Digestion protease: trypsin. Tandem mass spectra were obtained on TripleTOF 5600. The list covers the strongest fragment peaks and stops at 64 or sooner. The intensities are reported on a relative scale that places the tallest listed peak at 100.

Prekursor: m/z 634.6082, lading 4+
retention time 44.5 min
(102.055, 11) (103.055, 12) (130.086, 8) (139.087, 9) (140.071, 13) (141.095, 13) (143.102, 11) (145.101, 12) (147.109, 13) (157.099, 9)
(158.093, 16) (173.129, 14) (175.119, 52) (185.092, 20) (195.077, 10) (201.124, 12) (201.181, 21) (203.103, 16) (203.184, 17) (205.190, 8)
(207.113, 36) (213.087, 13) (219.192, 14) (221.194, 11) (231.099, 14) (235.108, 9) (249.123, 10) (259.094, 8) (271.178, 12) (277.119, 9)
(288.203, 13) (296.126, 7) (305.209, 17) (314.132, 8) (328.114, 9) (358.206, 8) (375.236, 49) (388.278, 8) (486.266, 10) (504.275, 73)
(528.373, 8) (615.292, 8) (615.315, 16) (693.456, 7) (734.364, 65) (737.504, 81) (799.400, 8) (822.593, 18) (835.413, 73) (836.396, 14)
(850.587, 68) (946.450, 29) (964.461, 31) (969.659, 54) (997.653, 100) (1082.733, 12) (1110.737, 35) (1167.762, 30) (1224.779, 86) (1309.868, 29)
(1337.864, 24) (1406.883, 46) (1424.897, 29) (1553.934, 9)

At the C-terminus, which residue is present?
R = arginine.

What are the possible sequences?
[iTRAQ8plex]-K[iTRAQ8plex]LFIGGLSFETTEESLR [0.99]

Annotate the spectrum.
175.119	y_1
288.203	y_2
375.236	y_3
504.275	y_4
734.364	y_6
835.413	y_7
964.461	y_8
737.504	b_1
850.587	b_2
997.653	b_3
1110.737	b_4
1167.762	b_5
1224.779	b_6
1337.864	b_7
1424.897	b_8
158.093	y_1-NH3
271.178	y_2-NH3
358.206	y_3-NH3
486.266	y_4-H2O
615.315	y_5-H2O
946.450	y_8-H2O
1406.883	b_8-H2O
1553.934	b_9-H2O
822.593	a_2
969.659	a_3
1309.868	a_7
185.092	TT-H2O internal
203.103	TT internal
207.113	SF-CO internal
235.108	SF internal
102.055	E immonium
305.209	cleaved tag

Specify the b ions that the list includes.
b1, b2, b3, b4, b5, b6, b7 and b8.

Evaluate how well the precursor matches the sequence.
The mass error is -6.6 ppm, as the calculated m/z is 634.6124.

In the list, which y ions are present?
y1, y2, y3, y4, y6, y7 and y8.